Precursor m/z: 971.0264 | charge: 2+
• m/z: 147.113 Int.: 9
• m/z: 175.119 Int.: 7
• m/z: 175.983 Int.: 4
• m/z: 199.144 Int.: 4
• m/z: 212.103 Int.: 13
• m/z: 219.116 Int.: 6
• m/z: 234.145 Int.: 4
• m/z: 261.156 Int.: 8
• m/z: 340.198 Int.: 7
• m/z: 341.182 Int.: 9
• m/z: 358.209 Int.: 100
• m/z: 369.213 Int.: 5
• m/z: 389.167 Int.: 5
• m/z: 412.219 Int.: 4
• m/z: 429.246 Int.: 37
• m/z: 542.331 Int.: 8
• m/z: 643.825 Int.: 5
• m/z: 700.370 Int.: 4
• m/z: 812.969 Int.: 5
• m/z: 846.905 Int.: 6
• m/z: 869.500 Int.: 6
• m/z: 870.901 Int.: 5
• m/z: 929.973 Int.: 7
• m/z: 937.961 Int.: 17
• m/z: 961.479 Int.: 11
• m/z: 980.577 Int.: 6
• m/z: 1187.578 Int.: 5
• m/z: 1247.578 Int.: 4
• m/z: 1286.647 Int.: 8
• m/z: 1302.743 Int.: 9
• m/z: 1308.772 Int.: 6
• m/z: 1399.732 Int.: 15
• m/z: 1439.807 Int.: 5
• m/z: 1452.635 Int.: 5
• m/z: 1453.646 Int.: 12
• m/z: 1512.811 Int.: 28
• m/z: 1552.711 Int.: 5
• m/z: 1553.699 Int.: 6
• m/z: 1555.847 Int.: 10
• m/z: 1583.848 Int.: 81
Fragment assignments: y1 (147.11), y2 (261.16), y3 (358.21), y4 (429.25), y5 (542.33), y9 (980.58), y12 (1308.77), y13 (1439.81), b4 (389.17), b9 (961.48), b11 (1187.58), b12 (1286.65), b12^2+ (643.83), b13 (1399.73), b13^2+ (700.37), b14 (1512.81), b15 (1583.85), y3-18 (340.20), y3-17 (341.18), y4-17 (412.22), a15 (1555.85), int. PN (212.10)
Sequences that fit:
1) STEALMATRPEVIIAPNK (confidence 0.99)
Chemical formula: C84H145N23O27S
Calculated mass: 1940.0401 Da
Share of listed intensity explained: 76%
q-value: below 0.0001
Measured neutral mass: 1940.038 Da

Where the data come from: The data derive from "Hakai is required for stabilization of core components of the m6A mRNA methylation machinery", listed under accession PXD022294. Species: Drosophila melanogaster. Sample conditions: strain: S2R+; material: cells; genotype: control knockdown (lacZ dsRNA). Proteins were cut into peptides with trypsin. The mass spectrometer used was Q Exactive Plus, with HCD as the fragmentation method.